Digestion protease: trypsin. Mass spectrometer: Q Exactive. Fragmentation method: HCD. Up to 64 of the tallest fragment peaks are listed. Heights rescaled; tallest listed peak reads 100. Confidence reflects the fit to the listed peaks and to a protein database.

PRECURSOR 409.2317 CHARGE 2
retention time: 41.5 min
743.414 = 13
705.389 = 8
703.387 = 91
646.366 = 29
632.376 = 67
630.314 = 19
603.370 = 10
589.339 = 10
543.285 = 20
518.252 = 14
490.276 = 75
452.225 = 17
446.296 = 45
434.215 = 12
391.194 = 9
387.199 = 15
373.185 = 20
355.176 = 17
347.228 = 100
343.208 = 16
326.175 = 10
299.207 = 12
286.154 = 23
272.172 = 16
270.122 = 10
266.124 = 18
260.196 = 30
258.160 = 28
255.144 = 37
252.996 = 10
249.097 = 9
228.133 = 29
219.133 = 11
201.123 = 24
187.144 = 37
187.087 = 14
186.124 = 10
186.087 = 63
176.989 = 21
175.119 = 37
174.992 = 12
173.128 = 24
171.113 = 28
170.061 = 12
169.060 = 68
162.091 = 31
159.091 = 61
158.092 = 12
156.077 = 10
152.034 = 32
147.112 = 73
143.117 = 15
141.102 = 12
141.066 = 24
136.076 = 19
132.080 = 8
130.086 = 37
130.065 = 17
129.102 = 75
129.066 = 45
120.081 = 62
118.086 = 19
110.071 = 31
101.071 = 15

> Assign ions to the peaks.
147.112 [y1], 260.196 [y2], 347.228 [y3], 446.296 [y4], 632.376 [y5], 186.087 [b2], 129.102 [y1-H2O], 130.086 [y1-NH3], 743.414 [y6-NH3], 169.060 [b2-NH3], 158.092 [a2], 355.176 [internal WVS-H2O], 373.185 [internal WVS], 101.071 [immonium Q], 159.091 [immonium W]

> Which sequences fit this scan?
GQWVSLK
Reliability: 99%

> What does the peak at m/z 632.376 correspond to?
m/z 632.376 is labelled y5, which refers to the last 5 residues (WVSLK), charge 1+.